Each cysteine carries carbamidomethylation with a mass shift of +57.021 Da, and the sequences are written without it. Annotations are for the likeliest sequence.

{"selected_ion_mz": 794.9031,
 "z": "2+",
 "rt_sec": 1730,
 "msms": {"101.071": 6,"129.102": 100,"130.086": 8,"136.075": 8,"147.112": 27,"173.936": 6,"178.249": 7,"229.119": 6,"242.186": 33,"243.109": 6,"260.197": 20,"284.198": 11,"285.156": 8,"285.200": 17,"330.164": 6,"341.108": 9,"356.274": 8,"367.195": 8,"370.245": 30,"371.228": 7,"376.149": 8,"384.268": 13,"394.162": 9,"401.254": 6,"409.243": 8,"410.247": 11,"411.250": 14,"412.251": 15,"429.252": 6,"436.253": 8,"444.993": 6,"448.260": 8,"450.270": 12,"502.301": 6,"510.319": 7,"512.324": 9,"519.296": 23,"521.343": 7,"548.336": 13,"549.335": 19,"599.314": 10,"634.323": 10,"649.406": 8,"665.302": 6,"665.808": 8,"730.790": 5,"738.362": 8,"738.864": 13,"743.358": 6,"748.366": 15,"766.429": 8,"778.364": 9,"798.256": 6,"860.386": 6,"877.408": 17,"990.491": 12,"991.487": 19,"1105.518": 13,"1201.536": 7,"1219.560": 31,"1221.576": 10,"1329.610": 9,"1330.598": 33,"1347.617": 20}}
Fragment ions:
imm Q: 101.071
y1-H2O: 129.102
y1-NH3: 130.086
y1: 147.112
int DL: 229.119
b2: 242.186
int QN: 243.109
y2: 260.197
b3: 370.245
y3-NH3: 371.228
y4: 519.296
b5: 599.314
y5: 634.323
b11 2+: 665.302
b11 2+ 13C: 665.808
y12 2+: 738.362
y12 2+ 13C: 738.864
y6: 748.366
y7-NH3: 860.386
y7: 877.408
y8: 990.491
y9: 1105.518
y10: 1219.560
b11: 1329.610
y11-NH3: 1330.598
y11: 1347.617
Peptide matches: {"LKQNDLENDMQLK": "99%"}
Bonds covered: 11 of 12; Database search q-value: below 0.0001; Neutral mass: 1587.792 Da; Order not shown by the fragments: M10-Q11

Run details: The sample under study is from Prevotella intermedia ATCC 25611 = DSM 20706. The proteins had been digested by trypsin. Analysis was carried out on Orbitrap Fusion Lumos.